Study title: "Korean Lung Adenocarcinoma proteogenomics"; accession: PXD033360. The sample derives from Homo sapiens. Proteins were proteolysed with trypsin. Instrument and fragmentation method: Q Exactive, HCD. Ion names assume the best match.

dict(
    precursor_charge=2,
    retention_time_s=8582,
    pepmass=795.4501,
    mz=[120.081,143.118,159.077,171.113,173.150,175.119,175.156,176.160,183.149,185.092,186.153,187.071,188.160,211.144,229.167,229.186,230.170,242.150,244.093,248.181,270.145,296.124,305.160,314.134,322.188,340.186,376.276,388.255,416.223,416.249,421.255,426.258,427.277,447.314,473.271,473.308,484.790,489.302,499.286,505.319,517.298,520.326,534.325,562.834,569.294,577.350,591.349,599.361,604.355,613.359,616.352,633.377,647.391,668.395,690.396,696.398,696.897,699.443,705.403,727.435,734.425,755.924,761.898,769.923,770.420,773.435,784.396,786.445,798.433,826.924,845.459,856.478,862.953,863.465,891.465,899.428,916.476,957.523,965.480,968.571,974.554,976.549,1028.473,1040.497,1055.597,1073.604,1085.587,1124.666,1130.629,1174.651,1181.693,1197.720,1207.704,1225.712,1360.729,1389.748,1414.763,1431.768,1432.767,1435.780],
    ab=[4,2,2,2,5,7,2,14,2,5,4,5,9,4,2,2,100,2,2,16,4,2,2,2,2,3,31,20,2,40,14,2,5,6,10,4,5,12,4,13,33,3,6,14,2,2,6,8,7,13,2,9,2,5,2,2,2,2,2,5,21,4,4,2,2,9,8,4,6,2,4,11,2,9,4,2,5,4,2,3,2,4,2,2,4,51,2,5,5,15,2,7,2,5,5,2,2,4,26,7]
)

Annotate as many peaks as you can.
230.17 is intact tag | 340.19 is internal PLE | 376.28 is y1 | 388.26 is a1 | 416.25 is b1 | 489.30 is a2 | 499.29 is b2-H2O | 505.32 is y2 | 517.30 is b2 | 569.29 is internal PLETQ | 616.35 is y3-NH3 | 633.38 is y3 | 699.44 is a4 | 727.44 is b4 | 734.43 is y4 | 786.45 is prec-H2O^2+ | 845.46 is y5-H2O | 856.48 is b5 | 863.47 is y5 | 957.52 is b6 | 976.55 is y6 | 1055.60 is y7-H2O | 1073.60 is y7 | 1085.59 is b7 | 1174.65 is y8

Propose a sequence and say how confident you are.
[TMT6plex]-WTPLETQEK[TMT6plex] - almost certain
Likely co-fragmented peptide: [TMT6plex]-GIREPVSVGTPSEGEGLGADGQEHK[TMT6plex]EDTFDVFR [z=5] - 175.12 is y1 | 322.19 is y2 | 421.26 is y3 | 784.40 is y6 | 899.43 is y7 | 968.57 is b7 | 1028.47 is y8 | 1124.67 is b9 | 1225.71 is b10